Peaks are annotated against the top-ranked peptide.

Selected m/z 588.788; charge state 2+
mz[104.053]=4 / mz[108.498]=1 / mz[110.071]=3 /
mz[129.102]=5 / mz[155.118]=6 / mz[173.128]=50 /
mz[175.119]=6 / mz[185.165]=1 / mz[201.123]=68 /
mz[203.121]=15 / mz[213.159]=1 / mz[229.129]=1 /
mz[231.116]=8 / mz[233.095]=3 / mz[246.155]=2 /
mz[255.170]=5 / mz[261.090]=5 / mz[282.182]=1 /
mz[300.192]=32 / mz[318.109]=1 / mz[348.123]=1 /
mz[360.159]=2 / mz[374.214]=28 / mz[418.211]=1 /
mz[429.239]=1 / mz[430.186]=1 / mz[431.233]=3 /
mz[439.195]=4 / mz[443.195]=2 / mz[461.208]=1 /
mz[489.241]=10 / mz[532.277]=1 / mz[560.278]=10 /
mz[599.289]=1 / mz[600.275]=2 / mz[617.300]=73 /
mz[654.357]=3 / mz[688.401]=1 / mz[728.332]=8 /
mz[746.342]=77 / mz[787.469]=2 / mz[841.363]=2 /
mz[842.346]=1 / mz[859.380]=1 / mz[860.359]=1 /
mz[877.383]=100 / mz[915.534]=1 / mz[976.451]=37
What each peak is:
Imm-M: 104.053
a(2): 173.128
y(1): 175.119
int LV-CO: 185.165
b(2): 201.123
int VM-CO: 203.121
int LV: 213.159
y(2)-NH3: 229.129
int VM: 231.116
int ME-CO: 233.095
y(2): 246.155
int ME: 261.090
b(3)-H2O: 282.182
b(3): 300.192
int MEG: 318.109
int VME: 360.159
y(4): 374.214
y(9)-H2O++: 430.186
b(4): 431.233
y(9)++: 439.195
y(5): 489.241
a(5): 532.277
b(5): 560.278
b(6)-H2O: 599.289
y(7)-NH3: 600.275
b(6): 617.300
y(8)-H2O: 728.332
y(8): 746.342
y(9)-H2O: 859.380
y(9)-NH3: 860.359
y(9): 877.383
y(10): 976.451
Hits:
#1 SLVMEGADGAAR, probability 0.99
Modified residues: none | Molecular formula: C47H81N15O18S | Explained intensity: 94% | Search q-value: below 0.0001 | Protein: Phosphoglucomutase/phosphomannomutase alpha/beta/alpha domain I (Amuc_0155, B2ULV5) | Protein's organism: Akkermansia muciniphila | Order not shown by the fragments: S1-L2, G9-A10

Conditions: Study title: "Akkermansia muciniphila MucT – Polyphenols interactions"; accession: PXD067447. Material from Akkermansia muciniphila ATCC BAA-835 was analysed. The sample: strain: MucT (ATCC BAA-835); material: cells; medium: basal medium; treatment: vehicle control; time: 12 h. Cleaved with trypsin. Which instrument and fragmentation? Orbitrap Exploris 480 and HCD.